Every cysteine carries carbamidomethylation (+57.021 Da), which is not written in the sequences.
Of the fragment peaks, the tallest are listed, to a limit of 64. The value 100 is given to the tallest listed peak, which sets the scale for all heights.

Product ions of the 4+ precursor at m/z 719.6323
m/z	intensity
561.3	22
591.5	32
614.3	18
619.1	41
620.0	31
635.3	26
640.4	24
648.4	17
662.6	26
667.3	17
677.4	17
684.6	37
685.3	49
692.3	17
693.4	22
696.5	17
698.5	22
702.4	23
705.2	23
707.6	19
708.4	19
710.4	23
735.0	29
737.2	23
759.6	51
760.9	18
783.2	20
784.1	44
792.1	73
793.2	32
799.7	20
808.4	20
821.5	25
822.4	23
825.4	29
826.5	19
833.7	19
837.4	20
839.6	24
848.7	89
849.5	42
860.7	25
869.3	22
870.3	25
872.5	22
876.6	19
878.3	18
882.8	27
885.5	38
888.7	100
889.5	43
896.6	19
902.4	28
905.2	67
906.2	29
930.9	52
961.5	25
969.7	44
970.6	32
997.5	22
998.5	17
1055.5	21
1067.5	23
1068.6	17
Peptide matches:
1) VLGPDSAANLELINTWVAENTNHKIR, probability 99%
Modifications: none; Chemical formula: C126H203N37O40; Backbone bonds with an ion: 7 of 25; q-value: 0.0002; Species: Mus musculus; Order taken from the database: V1-A7, A8-N9, N14-T21, N22-R26
Ion assignments:
- y_24+++ or b_17-H2O++, 888.7
- y_14++, 848.7
- y_13++, 792.1
- y_15++, 905.2
- y_16++, 969.7
- y_17+++ or y_11++, 684.6
- b_9, 825.4
- b_7, 640.4
- b_11, 1067.5
- b_8-H2O, 693.4
- b_9 iso1, 826.5
- y_5, 667.3
- b_11 iso1, 1068.6

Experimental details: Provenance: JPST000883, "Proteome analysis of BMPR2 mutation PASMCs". Sample from Mus musculus. Experimental condition: material: pulmonary artery smooth muscle cells; genotype: BMPR2 mutant, PERK conditional knockout; treatment: hypoxia. Proteins were subjected to digestion with trypsin. Acquisition instrument: Orbitrap Fusion ETD. Expect fragment mass errors of up to 0.5 m/z.